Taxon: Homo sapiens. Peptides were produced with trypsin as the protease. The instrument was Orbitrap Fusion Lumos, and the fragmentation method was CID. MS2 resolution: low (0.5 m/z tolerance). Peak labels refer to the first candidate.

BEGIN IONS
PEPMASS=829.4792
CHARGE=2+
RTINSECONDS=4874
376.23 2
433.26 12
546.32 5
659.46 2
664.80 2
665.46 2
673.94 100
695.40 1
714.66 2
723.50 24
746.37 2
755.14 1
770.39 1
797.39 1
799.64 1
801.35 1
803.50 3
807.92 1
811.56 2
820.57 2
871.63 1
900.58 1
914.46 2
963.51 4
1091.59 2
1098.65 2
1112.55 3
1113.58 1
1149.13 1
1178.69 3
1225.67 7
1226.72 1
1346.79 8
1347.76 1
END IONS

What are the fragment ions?
y1 at 376.23, y2 at 433.26, y3 at 546.32, y4 at 659.46, y6 at 803.50, y7 at 963.51, y9 at 1178.69, y11 at 1346.79, y11++ at 673.94, y12++ at 723.50, b7 at 695.40, b11 at 1112.55, b12 at 1225.67, b11 M+1 at 1113.58, b12 M+1 at 1226.72, y11 M+1 at 1347.76

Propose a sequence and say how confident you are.
#1 LVVPASQC[Carbamidomethyl]GSLIGK[TMT6plex] (prob. 0.99)

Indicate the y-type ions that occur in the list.
y1, y2, y3, y4, y6, y7, y9, y11 and y12.

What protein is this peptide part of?
Poly(rC)-binding protein 2 (PCBP2, Q15366), residues 102 to 115 (shared; other genes: 1).